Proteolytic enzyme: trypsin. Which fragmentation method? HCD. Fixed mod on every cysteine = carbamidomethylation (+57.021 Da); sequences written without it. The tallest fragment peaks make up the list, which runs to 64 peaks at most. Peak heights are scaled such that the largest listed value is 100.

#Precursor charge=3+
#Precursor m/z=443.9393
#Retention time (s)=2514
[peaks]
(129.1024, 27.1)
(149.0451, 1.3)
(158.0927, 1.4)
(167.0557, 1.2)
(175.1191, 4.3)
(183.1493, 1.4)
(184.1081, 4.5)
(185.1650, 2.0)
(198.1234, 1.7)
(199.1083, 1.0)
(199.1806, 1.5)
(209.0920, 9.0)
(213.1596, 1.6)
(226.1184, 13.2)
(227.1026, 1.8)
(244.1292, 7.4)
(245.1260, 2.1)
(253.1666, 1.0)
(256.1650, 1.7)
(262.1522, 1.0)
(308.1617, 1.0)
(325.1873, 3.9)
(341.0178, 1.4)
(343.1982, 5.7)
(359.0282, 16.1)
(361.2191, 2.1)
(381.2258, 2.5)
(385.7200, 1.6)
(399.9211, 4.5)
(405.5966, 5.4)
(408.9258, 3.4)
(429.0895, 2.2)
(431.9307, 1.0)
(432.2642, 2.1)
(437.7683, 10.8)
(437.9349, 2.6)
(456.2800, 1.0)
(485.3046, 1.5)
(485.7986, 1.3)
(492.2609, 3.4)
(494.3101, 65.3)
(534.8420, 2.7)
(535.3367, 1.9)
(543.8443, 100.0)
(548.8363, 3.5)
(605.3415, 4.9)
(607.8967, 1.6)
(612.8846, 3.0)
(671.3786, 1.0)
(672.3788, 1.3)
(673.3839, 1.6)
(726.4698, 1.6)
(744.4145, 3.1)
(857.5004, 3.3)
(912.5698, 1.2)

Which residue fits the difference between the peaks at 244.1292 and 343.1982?
Gap 99.0690: valine (V), residue mass 99.0684.

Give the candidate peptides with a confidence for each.
1) DKVLIRIMVSR (very strong, 99%)

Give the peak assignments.
y1-NH3 158.0927; y1 175.1191; int VL-CO 185.1650; int VL 213.1596; b2-H2O 226.1184; b2-NH3 227.1026; b2 244.1292; y2-NH3 245.1260; y2 262.1522; b3-H2O 325.1873; b3 343.1982; y3 361.2191; y6++ 381.2258; y10+++ 405.5966; y7++ 437.7683; parent-H2O+++ 437.9349; b4 456.2800; b8++ 485.3046; y8-NH3++ 485.7986; y4 492.2609; y8++ 494.3101; y9-NH3++ 535.3367; y9++ 543.8443; y5 605.3415; y10++ 607.8967; y6-NH3 744.4145; y7-NH3 857.5004